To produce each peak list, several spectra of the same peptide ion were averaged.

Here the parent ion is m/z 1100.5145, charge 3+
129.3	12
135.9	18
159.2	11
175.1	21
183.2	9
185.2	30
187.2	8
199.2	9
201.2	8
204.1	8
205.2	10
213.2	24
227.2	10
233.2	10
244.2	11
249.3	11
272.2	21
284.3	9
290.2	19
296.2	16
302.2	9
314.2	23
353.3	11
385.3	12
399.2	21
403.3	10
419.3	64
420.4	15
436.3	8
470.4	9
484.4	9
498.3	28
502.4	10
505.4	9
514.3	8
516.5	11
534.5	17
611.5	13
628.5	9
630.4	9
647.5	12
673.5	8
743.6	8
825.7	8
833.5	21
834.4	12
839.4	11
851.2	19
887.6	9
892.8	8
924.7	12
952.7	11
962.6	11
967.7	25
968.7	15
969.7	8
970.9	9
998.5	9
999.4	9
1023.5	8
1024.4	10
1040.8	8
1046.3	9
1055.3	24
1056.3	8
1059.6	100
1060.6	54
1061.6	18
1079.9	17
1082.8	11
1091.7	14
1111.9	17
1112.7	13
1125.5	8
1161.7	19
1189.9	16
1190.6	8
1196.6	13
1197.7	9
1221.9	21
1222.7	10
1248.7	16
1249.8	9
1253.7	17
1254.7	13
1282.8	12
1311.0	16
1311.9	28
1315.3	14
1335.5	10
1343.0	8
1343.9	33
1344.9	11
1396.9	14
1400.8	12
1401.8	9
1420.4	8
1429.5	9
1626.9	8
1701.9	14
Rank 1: LVTMGLGGEGYLNFM(ox)GNEFGHPEWIDFPR
Est. probability: 99%
Modified residues: oxidation on M15
Monoisotopic mass: 3298.5216 Da
Explained intensity: 43%
Bonds covered: 19 of 28
Order taken from the database: L1-V2, M4-G5, L6-E9, G10-Y11, N13-F14, G16-E18
Assigned peaks: 175.1 is y1, 272.2 is y2, 419.3 is y3, 534.5 is y4, 647.5 is y5, 833.5 is y6, 962.6 is y7, 1059.6 is y8, 1196.6 is y9, 1253.7 is y10, 1400.8 is y11, 851.2 is y14++, 924.7 is y15++, 1055.3 is y17++, 1111.9 is y18++, 1221.9 is y20++, 213.2 is b2, 314.2 is b3, 502.4 is b5, 630.4 is y5-NH3, 296.2 is b3-H2O, 185.2 is a2, 887.6 is a10, 159.2 is imm. W, 420.4 is y3 isotope, 834.4 is y6 isotope, 1060.6 is y8 isotope, 1197.7 is y9 isotope, 1254.7 is y10 isotope, 1401.8 is y11 isotope

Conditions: organism=Zea mays. Which fragmentation method? HCD. Low-resolution MS/MS; allow 0.5 m/z on fragment masses.